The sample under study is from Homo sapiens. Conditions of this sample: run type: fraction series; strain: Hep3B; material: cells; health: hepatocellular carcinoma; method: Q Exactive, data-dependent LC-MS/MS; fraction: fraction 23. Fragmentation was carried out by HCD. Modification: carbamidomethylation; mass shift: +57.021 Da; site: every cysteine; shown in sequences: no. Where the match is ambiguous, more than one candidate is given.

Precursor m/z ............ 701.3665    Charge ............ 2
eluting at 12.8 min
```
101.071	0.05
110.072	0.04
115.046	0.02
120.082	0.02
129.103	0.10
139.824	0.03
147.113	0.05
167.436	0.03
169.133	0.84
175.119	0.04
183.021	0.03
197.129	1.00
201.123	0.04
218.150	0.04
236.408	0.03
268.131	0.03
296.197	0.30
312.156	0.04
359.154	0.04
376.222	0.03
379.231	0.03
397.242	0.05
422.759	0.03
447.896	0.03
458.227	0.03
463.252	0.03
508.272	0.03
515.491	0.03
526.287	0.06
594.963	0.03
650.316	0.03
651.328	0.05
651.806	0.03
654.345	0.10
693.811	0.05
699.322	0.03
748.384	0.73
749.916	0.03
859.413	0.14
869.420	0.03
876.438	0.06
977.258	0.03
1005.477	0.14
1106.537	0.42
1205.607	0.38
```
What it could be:
#1 PVVTEQPSTSSAAK	confident, 99%
Mods: none
Formula: C59H100N16O23
Share of listed intensity explained: 88%
Stretches of unproven order: P1-V2, S8-T9, S11-A12
Peak identities:
b2: 197.129
a2: 169.133
y8: 748.384
y11: 1106.537
y12: 1205.607
b3: 296.197
y10: 1005.477
y9-NH3: 859.413
b6: 654.345
y1-H2O: 129.103
y9: 876.438
b5: 526.287
b4: 397.242
Q immonium: 101.071
y7: 651.328
y1: 147.113
y2-NH3: 201.123
y2: 218.150
TEQ internal: 359.154
b4-H2O: 379.231
VTEQ internal: 458.227
b5-H2O: 508.272
y4: 376.222
y5: 463.252